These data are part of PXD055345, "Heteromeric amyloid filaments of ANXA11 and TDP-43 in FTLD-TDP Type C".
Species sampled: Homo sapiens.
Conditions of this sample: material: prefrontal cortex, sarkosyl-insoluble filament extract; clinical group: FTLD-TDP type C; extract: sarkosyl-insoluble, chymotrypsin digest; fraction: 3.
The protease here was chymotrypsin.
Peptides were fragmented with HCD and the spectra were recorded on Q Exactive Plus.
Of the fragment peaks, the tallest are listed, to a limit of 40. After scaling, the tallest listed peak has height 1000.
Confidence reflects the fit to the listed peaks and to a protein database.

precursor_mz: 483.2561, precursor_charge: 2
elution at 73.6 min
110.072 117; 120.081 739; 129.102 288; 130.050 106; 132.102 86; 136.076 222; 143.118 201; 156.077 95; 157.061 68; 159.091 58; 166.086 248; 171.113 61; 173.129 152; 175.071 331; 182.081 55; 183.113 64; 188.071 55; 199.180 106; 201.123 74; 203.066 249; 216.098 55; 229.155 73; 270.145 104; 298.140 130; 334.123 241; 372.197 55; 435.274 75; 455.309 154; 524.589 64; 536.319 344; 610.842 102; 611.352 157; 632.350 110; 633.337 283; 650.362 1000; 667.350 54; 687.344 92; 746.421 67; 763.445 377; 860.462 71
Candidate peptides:
#1 DSLNTRLF (prob. 99%)
Mods: none | Molecular formula: C42H68N12O14 | Calculated mass: 964.4978 Da | Explained intensity: 64% | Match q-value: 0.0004 | Protein: Pyruvate carboxylase, mitochondrial (PC, P11498) | Protein's organism: Homo sapiens
Fragment assignments:
650.36: y5
120.08: imm. F
763.45: y6
536.32: y4
175.07: a2
633.34: y5-NH3
203.07: b2
166.09: y1
173.13: int. SL-CO
298.14: b3-H2O
632.35: y5-H2O
687.34: b6
435.27: y3
201.12: int. SL
746.42: y6-NH3
183.11: int. SL-H2O
372.20: int. NTR
216.10: int. NT